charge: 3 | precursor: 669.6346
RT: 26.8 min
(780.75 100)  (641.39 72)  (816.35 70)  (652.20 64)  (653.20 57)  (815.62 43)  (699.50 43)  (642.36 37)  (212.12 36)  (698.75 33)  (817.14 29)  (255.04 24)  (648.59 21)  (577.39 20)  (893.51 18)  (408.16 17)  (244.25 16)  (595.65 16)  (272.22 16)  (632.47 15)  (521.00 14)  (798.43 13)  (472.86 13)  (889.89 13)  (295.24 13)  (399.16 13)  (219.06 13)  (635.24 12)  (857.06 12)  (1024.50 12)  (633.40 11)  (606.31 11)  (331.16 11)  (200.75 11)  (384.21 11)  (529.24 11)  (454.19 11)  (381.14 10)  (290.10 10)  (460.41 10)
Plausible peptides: {"GTAM(ox)AYDQIDGAPE(-h2o)ERER": 0.30, "GTAM(ox)AYDQIDGAPEE(-h2o)RER": 0.20, "GTAM(ox)AYDQIDGAPEERE(-h2o)R": 0.20, "GTAM(ox)AYDQID(-h2o)GAPEERER": 0.10, "anything else": 0.20}
Too few site-determining ions to place the modification firmly.
Source protein: Elongation factor Tu (tuf, P33166)
Protein positions: 43-60
Observed mass: 2005.882 Da
What each peak is (top candidate):
ion	m/z
b3-H2O	212.12
y4++	295.24
y6++	399.16
y3 or y12-H2O+++	460.41
y9++	521.00
y10++	577.39
y11-H2O++	632.47
y11++	641.39
y12++	698.75
y13++	780.75
y14++	816.35
y15++	889.89

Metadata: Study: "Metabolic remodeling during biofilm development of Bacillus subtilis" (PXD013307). Species: Bacillus subtilis subsp. subtilis NCIB 3610 = ATCC 6051 = DSM 10. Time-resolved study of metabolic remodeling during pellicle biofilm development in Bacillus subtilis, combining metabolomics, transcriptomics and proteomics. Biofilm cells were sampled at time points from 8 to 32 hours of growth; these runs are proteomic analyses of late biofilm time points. Peptides were produced with trypsin as the protease. The fragments were produced by HCD. Fragment m/z values are accurate only to about 0.5.